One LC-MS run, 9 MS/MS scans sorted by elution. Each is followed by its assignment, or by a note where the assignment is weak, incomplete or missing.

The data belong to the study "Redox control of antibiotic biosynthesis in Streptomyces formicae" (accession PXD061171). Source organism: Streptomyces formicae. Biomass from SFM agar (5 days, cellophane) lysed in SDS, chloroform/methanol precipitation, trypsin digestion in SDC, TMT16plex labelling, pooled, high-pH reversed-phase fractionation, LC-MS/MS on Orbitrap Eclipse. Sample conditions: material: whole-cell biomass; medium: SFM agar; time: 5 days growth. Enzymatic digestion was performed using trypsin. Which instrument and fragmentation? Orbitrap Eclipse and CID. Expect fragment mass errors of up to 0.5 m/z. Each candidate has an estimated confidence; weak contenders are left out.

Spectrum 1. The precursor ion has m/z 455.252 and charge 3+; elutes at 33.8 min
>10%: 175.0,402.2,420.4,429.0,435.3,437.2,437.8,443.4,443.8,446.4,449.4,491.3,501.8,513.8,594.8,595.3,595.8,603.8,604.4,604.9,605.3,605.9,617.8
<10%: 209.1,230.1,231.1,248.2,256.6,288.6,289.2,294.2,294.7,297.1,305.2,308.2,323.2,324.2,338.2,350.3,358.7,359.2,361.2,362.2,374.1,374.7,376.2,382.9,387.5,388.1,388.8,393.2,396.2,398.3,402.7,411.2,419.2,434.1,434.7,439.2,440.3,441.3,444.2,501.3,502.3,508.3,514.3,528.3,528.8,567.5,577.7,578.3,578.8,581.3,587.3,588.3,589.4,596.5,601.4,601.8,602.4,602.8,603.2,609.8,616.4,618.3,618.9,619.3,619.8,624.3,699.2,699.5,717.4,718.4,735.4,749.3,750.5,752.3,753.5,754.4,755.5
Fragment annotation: y1 +R 175.0 | y2 +Y 338.2 | y4 +HL 588.3 | y5 +E 717.4 | y6^2+ +R 437.2 | b1 +(tmtpro)-A 376.2 | b2 +D 491.3 | b4^2+ +RE 388.8 | b6^2+ +HL 513.8 | b7^2+ +Y 595.3 | parent-18^3+ 449.4 | y4 isotope 589.4 | y5 isotope 718.4
ID: (tmtpro)-ADREHLYR
Probability: 60%
Close rivals: n/a
Precursor neutral mass: 1362.734 Da

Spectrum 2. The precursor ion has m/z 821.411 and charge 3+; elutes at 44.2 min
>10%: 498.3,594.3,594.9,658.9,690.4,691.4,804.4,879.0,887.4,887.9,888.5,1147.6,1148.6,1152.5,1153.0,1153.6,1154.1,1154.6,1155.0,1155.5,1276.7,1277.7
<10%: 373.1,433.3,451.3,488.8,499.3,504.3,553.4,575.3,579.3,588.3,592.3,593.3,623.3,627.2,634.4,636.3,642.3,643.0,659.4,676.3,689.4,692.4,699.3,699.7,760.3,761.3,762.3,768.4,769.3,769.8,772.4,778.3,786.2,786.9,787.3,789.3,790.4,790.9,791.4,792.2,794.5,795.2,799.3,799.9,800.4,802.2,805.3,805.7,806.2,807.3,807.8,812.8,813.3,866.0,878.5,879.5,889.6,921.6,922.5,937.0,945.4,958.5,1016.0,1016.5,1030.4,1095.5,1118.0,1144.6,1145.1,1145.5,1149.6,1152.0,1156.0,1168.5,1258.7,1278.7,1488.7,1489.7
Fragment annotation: nothing assigned
ID: not identified
Precursor neutral mass: 2461.211 Da

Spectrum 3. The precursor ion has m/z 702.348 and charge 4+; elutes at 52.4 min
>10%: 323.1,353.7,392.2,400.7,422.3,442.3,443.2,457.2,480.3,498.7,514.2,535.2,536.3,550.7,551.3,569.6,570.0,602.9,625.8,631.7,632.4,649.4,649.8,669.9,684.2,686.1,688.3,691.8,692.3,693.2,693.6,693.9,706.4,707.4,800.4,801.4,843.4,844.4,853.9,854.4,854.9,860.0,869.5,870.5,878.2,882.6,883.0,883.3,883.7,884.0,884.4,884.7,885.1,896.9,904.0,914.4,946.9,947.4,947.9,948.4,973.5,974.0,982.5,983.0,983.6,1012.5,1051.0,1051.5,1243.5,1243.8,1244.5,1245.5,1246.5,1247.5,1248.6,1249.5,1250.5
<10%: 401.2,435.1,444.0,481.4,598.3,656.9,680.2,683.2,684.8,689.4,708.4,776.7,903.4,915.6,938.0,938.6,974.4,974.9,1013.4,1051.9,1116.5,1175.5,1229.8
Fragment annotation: nothing assigned
ID: no peptide assigned
Precursor neutral mass: 2805.363 Da

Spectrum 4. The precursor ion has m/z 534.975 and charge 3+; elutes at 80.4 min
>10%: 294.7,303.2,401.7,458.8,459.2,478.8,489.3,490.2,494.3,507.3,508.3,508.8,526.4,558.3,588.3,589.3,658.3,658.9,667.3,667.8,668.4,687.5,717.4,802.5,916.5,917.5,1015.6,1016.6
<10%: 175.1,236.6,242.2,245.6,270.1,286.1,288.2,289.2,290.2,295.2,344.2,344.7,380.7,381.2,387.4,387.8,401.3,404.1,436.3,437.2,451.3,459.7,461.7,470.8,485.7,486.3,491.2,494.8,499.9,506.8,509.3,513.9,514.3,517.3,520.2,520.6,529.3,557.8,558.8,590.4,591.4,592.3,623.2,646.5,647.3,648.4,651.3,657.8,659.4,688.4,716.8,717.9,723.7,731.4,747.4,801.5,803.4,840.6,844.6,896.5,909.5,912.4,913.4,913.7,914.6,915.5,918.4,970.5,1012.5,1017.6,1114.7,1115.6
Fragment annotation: nothing assigned
ID: unknown
Precursor neutral mass: 1601.903 Da

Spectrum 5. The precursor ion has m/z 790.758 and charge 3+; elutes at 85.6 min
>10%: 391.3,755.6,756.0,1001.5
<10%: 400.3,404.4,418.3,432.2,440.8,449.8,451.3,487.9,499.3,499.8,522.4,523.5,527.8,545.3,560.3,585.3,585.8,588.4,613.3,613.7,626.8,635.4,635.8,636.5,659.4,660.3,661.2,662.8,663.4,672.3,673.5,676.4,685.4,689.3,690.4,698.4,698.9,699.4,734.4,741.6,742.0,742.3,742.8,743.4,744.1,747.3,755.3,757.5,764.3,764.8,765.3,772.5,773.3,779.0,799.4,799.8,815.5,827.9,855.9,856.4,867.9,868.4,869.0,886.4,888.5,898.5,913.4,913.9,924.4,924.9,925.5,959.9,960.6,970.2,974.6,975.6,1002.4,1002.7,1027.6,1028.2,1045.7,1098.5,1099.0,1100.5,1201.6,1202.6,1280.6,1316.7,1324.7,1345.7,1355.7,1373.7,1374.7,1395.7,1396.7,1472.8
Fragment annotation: nothing assigned
ID: no reliable match
Precursor neutral mass: 2369.252 Da

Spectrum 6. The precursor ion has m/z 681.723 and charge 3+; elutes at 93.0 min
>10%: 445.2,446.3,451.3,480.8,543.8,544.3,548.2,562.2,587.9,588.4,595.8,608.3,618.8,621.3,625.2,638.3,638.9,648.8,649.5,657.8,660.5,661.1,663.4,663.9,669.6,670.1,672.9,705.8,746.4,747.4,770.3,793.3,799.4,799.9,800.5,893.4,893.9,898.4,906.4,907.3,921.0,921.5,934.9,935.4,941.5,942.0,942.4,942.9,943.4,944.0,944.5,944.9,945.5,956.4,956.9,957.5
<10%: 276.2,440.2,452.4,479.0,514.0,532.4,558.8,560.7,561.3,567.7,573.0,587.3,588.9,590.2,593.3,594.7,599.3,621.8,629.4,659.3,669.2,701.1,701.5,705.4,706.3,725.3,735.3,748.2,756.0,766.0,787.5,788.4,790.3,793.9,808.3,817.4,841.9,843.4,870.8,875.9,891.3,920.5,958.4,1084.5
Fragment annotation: nothing assigned
ID: unidentified
Precursor neutral mass: 2042.147 Da

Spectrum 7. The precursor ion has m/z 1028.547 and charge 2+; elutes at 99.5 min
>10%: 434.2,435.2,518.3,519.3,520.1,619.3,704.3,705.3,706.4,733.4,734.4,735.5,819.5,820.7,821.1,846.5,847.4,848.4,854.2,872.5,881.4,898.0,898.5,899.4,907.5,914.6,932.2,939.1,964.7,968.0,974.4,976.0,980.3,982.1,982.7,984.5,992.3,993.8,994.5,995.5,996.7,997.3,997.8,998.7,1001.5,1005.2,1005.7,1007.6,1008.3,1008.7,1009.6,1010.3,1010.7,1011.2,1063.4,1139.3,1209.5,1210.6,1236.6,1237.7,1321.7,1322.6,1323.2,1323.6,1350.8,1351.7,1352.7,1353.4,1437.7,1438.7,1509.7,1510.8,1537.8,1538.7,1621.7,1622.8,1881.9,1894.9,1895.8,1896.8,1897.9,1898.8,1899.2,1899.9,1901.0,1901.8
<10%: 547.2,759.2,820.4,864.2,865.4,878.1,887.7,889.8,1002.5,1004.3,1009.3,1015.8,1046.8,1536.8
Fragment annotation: nothing assigned
ID: unknown
Precursor neutral mass: 2055.079 Da

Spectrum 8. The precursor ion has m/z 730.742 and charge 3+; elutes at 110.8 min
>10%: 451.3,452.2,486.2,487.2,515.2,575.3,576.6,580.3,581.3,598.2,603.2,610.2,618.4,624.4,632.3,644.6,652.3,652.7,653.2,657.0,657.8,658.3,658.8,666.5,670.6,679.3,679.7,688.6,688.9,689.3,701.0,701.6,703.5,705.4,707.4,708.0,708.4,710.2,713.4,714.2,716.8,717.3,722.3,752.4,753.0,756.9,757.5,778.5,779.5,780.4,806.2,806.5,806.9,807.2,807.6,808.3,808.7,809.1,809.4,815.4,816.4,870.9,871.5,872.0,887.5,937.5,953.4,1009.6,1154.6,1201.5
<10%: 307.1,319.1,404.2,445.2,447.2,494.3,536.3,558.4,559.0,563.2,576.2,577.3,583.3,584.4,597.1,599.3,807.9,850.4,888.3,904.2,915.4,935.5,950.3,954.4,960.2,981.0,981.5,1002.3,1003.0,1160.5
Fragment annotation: nothing assigned
ID: unknown
Precursor neutral mass: 2189.204 Da

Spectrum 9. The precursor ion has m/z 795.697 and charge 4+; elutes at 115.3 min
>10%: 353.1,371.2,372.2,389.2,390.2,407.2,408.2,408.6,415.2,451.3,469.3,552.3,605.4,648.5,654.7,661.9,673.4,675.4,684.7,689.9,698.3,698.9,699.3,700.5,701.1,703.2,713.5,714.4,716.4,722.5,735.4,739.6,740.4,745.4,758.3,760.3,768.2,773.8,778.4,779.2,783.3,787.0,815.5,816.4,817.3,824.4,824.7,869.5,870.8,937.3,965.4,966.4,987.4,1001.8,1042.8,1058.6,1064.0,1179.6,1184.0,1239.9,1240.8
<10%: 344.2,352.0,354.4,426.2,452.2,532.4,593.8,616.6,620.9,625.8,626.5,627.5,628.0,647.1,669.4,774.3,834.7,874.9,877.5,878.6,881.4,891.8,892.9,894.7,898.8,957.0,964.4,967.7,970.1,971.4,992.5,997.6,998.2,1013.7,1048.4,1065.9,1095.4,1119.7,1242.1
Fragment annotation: nothing assigned
ID: none found
Precursor neutral mass: 3178.759 Da